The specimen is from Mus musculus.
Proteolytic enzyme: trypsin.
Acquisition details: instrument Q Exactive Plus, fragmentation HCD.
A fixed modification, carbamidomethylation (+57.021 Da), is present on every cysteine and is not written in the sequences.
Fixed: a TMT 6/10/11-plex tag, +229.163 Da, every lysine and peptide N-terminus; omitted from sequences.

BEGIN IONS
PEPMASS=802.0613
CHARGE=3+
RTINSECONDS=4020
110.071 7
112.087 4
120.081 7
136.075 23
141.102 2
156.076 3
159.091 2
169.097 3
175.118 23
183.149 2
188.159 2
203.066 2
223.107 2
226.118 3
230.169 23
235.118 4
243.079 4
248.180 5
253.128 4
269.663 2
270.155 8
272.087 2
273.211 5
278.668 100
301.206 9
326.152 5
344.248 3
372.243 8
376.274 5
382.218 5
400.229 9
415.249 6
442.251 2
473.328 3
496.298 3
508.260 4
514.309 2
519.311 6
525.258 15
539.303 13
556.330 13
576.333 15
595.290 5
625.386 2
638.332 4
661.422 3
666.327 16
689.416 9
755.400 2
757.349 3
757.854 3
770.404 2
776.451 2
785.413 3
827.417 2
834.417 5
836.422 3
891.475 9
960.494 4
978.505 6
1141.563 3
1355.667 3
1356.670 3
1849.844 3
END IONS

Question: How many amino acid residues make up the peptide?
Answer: It has 20 residues.

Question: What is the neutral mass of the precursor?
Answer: Using (m/z − 1.00728) × 3, the mass is 2403.162 Da.

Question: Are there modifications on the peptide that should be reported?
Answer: Negative.

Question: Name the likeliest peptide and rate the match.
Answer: AAFGISDSYVDGSSFDPQRR
Probability correct: 99%

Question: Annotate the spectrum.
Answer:
| m/z | ion |
|---|---|
| 175.118 | y1 |
| 556.330 | y4 |
| 278.668 | y4++ |
| 525.258 | y9++ |
| 757.349 | y13++ |
| 301.206 | b1 |
| 372.243 | b2 |
| 519.311 | b3 |
| 576.333 | b4 |
| 689.416 | b5 |
| 776.451 | b6 |
| 891.475 | b7 |
| 978.505 | b8 |
| 1141.563 | b9 |
| 1355.667 | b11 |
| 442.251 | y3-NH3 |
| 539.303 | y4-NH3 |
| 270.155 | y4-NH3++ |
| 960.494 | b8-H2O |
| 273.211 | a1 |
| 344.248 | a2 |
| 661.422 | a5 |
| 203.066 | internal-SD |
| 226.118 | internal-PQ |
| 382.218 | internal-PQR |
| 112.087 | R-NH3 immonium |
| 120.081 | F immonium |
| 136.075 | Y immonium |
| 230.169 | cleaved tag |
| 757.854 | y13++ M+1 |
| 1356.670 | b11 M+1 |

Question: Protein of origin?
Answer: Serine/arginine repetitive matrix protein 2 (Srrm2, Q8BTI8), residues 137 to 156.